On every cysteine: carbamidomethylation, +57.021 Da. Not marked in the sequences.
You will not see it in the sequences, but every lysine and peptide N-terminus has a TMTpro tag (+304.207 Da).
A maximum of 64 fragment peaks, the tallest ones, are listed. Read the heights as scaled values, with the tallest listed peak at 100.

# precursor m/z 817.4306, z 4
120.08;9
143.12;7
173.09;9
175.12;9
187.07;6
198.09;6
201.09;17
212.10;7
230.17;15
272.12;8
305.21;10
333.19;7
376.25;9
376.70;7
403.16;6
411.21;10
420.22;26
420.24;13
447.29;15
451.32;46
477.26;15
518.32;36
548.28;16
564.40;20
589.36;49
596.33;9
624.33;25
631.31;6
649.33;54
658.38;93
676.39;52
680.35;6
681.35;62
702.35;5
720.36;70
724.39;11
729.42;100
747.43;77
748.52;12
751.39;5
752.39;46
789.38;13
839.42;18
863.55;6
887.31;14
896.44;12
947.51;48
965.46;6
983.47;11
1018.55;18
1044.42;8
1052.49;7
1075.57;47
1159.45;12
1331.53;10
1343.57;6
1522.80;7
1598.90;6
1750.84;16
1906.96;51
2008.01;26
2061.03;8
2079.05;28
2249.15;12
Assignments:
451.32 → y1+ +K
564.40 → y2+ +L
748.52 → y4+ +AL
863.55 → y5+ +D
1522.80 → y11+
1906.96 → y15+
2008.01 → y16+ +T
2079.05 → y17+ +A
2249.15 → y19+ +GI
376.25 → b1+ +A
447.29 → b2+ +A
518.32 → b3+ +A
589.36 → b4+ +A
676.39 → b5+ +S
747.43 → b6+ +A
947.51 → b8+ +AE
1018.55 → b9+ +A
1075.57 → b10+ +G
724.39 → y10-H2O++
2061.03 → y17-H2O+
658.38 → b5-H2O+
729.42 → b6-H2O+
173.09 → internal AT
187.07 → internal EG
201.09 → internal AE
272.12 → internal AAE
305.21 → whole tag
Possible sequences:
- AAAASAAEAGIATPGTEGERDSDDALLK (confidence 0.99)
PTMs: only the fixed ones
Monoisotopic mass: 3265.6923 Da
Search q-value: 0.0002
Precursor neutral mass: 3265.693 Da
Stretches of unproven order: A7-E8, P14-E17, G18-D23, A25-L26

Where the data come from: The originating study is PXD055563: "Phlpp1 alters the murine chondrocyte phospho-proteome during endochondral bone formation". The material is from Mus musculus. The sample: material: chondrocytes; extract: total protein (unenriched); fraction: 04. enzyme=trypsin. What were the spectra measured on? Orbitrap Fusion Lumos.